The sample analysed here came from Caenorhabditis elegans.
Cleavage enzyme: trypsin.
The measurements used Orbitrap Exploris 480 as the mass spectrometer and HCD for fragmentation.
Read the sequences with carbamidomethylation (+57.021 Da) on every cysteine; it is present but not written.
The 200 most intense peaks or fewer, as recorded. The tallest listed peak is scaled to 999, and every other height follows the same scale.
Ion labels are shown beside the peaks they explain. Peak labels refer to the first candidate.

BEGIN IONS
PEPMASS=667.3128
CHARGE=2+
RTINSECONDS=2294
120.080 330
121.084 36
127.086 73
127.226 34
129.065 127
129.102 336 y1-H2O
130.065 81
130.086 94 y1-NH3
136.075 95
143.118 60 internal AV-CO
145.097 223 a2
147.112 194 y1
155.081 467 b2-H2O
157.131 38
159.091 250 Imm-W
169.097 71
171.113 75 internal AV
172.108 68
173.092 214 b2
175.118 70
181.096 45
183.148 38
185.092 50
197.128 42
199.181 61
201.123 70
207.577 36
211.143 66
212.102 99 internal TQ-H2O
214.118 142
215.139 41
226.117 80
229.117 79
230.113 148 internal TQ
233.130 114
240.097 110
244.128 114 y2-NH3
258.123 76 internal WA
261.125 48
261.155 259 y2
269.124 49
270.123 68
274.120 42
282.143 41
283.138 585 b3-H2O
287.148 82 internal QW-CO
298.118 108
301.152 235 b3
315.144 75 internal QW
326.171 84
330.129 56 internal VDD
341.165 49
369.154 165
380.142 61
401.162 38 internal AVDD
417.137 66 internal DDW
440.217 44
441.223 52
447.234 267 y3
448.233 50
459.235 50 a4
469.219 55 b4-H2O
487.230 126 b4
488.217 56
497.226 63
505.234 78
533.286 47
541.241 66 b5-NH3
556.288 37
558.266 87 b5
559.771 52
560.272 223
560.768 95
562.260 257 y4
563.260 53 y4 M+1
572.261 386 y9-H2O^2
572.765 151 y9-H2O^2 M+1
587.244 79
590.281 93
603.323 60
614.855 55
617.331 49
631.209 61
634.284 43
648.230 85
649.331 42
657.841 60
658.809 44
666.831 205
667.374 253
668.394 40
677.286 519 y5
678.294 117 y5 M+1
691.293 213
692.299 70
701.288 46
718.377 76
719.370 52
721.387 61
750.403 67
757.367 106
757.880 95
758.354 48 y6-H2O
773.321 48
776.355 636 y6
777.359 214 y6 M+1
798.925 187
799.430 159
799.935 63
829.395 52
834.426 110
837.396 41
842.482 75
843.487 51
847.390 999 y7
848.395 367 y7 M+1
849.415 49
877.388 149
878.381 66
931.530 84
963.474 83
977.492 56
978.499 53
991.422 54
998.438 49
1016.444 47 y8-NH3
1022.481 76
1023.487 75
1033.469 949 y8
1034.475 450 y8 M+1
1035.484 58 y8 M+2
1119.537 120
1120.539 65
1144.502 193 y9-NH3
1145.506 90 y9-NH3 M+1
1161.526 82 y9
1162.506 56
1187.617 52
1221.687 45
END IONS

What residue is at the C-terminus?
Lysine, symbol K.

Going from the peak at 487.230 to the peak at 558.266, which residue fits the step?
That is a gap of 71.036, so it matches alanine (A) (residue mass 71.037).

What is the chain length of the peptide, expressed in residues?
Its length is 11 residues.

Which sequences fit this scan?
ATQWAVDDWNK, 99%

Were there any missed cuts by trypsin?
Zero missed sites.

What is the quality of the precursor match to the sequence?
+0.9 ppm, based on a calculated m/z of 667.3122.

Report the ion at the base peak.
For m/z 847.390, the assignment is y7: the last 7 residues (AVDDWNK), charge 1+.

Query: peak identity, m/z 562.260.
m/z 562.260 is assigned as y4, that is, the last 4 residues (DWNK), charge 1+.